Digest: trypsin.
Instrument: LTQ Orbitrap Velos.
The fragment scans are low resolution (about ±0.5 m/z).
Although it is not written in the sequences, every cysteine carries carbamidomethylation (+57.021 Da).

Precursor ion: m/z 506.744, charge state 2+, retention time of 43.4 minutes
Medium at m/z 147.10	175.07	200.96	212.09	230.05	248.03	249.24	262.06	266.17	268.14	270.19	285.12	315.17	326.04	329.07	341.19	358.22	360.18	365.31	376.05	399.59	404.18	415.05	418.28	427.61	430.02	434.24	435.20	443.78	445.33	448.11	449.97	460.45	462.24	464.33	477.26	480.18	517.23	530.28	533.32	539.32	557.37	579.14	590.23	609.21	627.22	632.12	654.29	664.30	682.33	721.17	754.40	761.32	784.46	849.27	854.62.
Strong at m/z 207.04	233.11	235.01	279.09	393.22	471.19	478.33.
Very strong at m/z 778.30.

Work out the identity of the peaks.
147.10 = y1; 262.06 = y2; 434.24 = y4; 533.32 = y5; 664.30 = y6; 721.17 = y7; 778.30 = y8; 849.27 = y9; 235.01 = b2; 480.18 = b5; 579.14 = b6; 315.17 = y3-H2O; 761.32 = y8-NH3; 462.24 = b5-H2O; 207.04 = a2

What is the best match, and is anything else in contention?
YAGGMVTADK (99%)

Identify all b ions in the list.
b2, b5 and b6.

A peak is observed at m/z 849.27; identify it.
The identity of the m/z 849.27 peak is y9: the last 9 residues (AGGMVTADK), charge 1+.